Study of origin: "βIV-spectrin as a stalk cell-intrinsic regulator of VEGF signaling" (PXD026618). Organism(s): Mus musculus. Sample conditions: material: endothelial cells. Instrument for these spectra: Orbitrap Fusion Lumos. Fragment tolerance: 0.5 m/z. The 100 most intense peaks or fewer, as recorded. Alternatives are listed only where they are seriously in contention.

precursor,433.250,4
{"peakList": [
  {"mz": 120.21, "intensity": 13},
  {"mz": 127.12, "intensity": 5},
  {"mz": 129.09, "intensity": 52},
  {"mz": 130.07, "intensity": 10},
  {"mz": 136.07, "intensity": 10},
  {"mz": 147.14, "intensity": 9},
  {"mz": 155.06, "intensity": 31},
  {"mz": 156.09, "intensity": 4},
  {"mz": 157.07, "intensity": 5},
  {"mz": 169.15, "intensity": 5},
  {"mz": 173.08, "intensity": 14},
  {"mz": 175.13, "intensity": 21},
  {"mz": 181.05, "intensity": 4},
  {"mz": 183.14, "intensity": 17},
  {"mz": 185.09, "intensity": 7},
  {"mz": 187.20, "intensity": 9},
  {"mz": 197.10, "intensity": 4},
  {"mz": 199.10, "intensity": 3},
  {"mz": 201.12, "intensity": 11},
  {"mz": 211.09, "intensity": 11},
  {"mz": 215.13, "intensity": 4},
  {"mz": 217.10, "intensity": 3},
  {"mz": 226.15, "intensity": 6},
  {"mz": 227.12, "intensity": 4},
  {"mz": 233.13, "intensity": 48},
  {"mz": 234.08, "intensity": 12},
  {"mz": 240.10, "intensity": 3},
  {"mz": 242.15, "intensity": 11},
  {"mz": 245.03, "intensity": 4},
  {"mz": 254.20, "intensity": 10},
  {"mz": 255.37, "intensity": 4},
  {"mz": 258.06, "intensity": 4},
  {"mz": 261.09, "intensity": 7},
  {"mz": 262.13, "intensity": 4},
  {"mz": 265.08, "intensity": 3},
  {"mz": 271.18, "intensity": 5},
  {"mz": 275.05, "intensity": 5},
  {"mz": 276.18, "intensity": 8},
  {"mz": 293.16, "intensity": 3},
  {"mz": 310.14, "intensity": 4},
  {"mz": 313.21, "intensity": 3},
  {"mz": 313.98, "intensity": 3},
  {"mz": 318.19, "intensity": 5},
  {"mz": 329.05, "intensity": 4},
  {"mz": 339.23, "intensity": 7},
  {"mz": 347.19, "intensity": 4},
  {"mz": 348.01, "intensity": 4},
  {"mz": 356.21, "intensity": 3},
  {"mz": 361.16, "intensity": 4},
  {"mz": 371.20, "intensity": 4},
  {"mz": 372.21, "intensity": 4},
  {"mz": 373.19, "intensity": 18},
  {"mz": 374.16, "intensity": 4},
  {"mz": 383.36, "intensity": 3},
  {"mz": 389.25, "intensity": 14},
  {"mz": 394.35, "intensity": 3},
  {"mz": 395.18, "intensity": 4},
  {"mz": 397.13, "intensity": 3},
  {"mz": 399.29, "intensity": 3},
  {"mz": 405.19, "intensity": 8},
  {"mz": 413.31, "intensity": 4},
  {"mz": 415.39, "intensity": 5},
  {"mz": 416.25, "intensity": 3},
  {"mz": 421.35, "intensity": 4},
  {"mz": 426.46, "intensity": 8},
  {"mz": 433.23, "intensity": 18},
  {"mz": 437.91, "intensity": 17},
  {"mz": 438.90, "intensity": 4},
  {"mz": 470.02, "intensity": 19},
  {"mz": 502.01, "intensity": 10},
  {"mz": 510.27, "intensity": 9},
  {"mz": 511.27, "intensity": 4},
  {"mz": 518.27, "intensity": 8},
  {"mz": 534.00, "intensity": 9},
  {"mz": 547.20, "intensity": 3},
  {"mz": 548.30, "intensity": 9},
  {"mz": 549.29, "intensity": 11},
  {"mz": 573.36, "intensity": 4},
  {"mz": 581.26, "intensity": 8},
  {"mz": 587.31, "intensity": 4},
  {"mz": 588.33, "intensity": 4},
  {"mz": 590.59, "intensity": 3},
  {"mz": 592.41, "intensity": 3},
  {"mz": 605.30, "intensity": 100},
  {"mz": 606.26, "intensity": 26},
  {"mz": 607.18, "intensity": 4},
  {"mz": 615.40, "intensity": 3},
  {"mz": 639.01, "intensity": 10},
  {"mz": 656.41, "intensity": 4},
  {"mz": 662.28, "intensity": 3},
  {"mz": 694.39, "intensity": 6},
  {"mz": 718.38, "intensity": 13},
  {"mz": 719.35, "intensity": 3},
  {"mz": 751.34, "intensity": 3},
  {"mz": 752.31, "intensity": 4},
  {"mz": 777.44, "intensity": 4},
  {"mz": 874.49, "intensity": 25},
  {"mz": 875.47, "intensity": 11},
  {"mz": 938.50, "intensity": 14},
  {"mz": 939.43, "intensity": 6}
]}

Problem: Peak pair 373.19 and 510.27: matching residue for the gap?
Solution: Spacing 137.08 -> histidine (H), residue mass 137.06.

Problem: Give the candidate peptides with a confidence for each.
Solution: LSPGVPLKPM[+15.9949]LAHPTR 0.99

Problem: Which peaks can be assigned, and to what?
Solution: 173.08 -> a2, 175.13 -> y1, 183.14 -> b2-H2O, 187.20 -> y3++, 201.12 -> b2, 276.18 -> y2, 373.19 -> y3, 374.16 -> y3 13C, 470.02 -> y8++, 510.27 -> y4, 511.27 -> y4 13C, 534.00 -> y9++, 639.01 -> y11++, 694.39 -> y6, 938.50 -> y8, 939.43 -> y8 13C

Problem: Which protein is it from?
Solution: DNA ligase 1 (Lig1, P37913), residues 532 to 547.

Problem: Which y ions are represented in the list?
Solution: y1, y2, y3, y4, y6, y8, y9 and y11.

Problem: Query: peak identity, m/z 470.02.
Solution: m/z: 470.02 | Ion: y8++ | Description: the last 8 residues (PMLAHPTR), charge 2+